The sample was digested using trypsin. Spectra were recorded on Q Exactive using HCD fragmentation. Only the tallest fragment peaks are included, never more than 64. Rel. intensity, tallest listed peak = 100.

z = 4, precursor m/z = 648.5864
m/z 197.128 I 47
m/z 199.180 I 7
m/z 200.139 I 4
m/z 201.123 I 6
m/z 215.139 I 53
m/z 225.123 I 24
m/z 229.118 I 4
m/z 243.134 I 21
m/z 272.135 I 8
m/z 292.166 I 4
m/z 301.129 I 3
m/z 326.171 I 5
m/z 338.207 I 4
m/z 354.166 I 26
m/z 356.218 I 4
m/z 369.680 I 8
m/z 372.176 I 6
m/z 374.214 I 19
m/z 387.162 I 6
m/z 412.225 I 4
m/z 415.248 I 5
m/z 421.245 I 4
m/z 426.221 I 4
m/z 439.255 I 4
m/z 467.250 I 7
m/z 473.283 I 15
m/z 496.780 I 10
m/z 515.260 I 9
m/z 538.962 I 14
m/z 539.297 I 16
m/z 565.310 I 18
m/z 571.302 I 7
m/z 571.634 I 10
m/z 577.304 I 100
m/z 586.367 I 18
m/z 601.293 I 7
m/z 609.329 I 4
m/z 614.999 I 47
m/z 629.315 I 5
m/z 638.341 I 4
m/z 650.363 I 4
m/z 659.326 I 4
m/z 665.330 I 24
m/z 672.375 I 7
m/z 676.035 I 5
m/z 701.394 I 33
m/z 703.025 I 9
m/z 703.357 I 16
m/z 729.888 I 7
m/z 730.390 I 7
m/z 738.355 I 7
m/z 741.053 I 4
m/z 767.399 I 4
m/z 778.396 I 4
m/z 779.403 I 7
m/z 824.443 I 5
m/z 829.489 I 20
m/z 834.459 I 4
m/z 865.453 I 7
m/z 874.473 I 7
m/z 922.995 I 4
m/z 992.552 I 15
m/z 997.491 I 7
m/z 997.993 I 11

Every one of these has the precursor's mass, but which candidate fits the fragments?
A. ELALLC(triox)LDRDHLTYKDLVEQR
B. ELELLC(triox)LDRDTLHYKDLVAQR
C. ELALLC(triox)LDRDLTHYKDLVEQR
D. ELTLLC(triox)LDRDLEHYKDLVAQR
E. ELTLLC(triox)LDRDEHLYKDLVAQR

B, i.e. ELELLC(triox)LDRDTLHYKDLVAQR.

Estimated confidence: fairly high, 85%
Identified fragments: 201.123 is internal LD-CO | 215.139 is a2 | 225.123 is b2-H2O | 229.118 is internal LD | 243.134 is b2 | 272.135 is internal DR | 292.166 is internal YK | 301.129 is internal HY | 338.207 is internal LEL-H2O | 354.166 is b3-H2O | 356.218 is internal LEL | 372.176 is b3 | 374.214 is y3 | 387.162 is internal DRD | 415.248 is y7^2+ | 467.250 is b4-H2O | 473.283 is y4 | 496.780 is y8^2+ | 515.260 is internal TLHY | 538.962 is y13^3+ | 539.297 is y13^3+ M+1 | 565.310 is y9^2+ | 577.304 is y14^3+ | 586.367 is y5 | 614.999 is y15^3+ | 665.330 is y16^3+ | 672.375 is y11^2+ | 701.394 is y6 | 703.025 is y17^3+ | 703.357 is y17^3+ M+1 | 729.888 is y12^2+ | 730.390 is y12^2+ M+1 | 829.489 is y7 | 865.453 is y14^2+ | 992.552 is y8 | 997.491 is y16^2+ | 997.993 is y16^2+ M+1